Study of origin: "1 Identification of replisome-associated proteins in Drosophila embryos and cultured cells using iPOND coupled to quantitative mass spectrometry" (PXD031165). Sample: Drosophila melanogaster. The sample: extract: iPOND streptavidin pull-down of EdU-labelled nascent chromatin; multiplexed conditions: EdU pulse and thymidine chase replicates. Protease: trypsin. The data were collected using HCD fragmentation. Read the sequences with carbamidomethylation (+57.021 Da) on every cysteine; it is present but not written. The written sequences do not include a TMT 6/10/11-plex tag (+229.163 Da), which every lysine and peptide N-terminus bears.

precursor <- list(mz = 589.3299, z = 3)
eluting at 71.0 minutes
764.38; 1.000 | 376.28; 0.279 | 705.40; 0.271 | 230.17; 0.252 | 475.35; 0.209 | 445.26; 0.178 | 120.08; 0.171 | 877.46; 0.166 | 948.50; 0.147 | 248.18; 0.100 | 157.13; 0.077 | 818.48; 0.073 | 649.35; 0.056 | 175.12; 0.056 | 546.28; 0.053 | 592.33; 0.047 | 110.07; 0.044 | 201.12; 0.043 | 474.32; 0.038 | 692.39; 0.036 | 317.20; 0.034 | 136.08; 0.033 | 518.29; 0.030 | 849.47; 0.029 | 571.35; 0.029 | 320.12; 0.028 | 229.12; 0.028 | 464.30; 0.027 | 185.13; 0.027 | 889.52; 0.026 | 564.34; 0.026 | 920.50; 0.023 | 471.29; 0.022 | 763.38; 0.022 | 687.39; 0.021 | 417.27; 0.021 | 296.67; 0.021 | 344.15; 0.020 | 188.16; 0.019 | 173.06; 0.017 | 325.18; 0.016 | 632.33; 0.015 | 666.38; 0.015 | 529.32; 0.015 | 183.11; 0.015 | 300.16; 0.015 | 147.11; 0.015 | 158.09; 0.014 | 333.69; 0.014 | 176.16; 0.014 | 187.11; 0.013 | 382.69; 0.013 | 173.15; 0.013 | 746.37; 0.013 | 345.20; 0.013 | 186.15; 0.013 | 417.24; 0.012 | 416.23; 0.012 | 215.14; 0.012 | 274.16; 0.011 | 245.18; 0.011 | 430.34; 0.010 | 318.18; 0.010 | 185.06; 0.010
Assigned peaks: y1 = 376.28; y2 = 475.35; y4 = 705.40; y5 = 818.48; y6 = 889.52; b1 = 317.20; b2 = 445.26; b3 = 592.33; b4 = 649.35; b5 = 764.38; b6 = 877.46; b7 = 948.50; y4-H2O = 687.39; b4-NH3 = 632.33; b5-H2O = 746.37; a2 = 417.27; a3 = 564.34; a6 = 849.47; a7 = 920.50; internal IA-CO = 157.13; internal GD = 173.06; internal IA = 185.13; internal DI-CO = 201.12; internal DI = 229.12; internal DIA = 300.16; internal FGD = 320.12; internal IDD = 344.15; imm F = 120.08; whole tag = 230.17
Call: SQFGDIAIDDVK - 0.99
Modifications: only the fixed ones
Elemental formula: C73[13C]8H130N16[15N]2O25
Monoisotopic mass: 1764.9664 Da